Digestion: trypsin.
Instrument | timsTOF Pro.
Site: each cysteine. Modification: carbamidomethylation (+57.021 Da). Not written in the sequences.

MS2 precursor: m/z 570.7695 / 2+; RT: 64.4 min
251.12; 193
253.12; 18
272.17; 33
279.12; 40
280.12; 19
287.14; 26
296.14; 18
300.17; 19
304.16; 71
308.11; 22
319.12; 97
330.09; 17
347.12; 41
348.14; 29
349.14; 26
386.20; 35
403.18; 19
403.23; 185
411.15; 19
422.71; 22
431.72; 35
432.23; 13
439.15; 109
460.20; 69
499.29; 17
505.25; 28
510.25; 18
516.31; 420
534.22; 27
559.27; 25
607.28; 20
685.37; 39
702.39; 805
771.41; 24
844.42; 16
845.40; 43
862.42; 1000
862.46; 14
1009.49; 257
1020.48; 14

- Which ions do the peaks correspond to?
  {"y2": 304.16, "y3": 403.23, "y4": 516.31, "y5": 702.39, "y6": 862.42, "y7": 1009.49, "y7^2": 505.25, "b2": 279.12, "b3": 439.15, "y2-17": 287.14, "y3-17": 386.20, "y4-17": 499.29, "y5-17": 685.37, "y6-18": 844.42, "y6-17": 845.40, "y6-18^2": 422.71, "a2": 251.12, "a3": 411.15, "int WL-28": 272.17, "int WL": 300.17, "int FC": 308.11, "int CW-28": 319.12, "int CW": 347.12, "int CWL": 460.20, "int CWLV": 559.27}

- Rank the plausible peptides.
  MFCWLVER
Assignment confidence: 99%

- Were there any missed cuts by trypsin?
  There are none.

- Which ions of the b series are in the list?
  b2 and b3.

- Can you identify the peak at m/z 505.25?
  The ion y7^2 gives the peak at m/z 505.25; it corresponds to the last 7 residues (FCWLVER), charge 2+.